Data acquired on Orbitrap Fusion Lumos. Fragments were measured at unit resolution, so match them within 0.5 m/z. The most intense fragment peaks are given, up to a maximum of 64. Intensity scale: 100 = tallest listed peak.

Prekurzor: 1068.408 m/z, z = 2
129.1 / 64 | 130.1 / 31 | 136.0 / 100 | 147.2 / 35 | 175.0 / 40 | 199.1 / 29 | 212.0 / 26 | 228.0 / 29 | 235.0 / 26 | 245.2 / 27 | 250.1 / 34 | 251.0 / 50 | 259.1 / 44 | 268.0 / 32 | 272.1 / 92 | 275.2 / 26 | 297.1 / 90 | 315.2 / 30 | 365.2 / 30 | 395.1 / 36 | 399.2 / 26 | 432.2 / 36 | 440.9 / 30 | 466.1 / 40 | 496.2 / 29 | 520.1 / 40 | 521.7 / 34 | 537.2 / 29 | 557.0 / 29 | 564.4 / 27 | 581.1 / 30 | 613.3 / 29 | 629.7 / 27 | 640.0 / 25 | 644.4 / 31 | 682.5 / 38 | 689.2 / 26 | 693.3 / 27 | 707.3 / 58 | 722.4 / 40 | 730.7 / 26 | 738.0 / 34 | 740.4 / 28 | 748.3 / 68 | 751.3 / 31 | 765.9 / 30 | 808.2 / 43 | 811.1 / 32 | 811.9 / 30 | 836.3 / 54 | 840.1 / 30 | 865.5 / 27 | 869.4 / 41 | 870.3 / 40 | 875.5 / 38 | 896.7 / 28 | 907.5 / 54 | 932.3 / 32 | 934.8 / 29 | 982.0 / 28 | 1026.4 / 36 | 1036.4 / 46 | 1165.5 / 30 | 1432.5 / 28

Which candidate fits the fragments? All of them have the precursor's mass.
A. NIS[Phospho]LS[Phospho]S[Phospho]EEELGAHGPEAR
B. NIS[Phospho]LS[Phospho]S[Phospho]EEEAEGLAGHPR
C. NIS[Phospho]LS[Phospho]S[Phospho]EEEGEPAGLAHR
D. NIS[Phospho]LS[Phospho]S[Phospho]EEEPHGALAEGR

NIS[Phospho]LS[Phospho]S[Phospho]EEEAEGLAGHPR, option B. For the b and y ions, the match counts are 6 for A, 11 for B, 7 for C and 7 for D.

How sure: 0.99
Peak assignments: y1 175.0, y2 272.1, y4 466.1, y5 537.2, y7 707.3, y8 836.3, y9 907.5, y10 1036.4, y11 1165.5, b2 228.0, b3 395.1, y14-H3PO4^2 765.9, b3-H3PO4 297.1, b17-H3PO4^2 932.3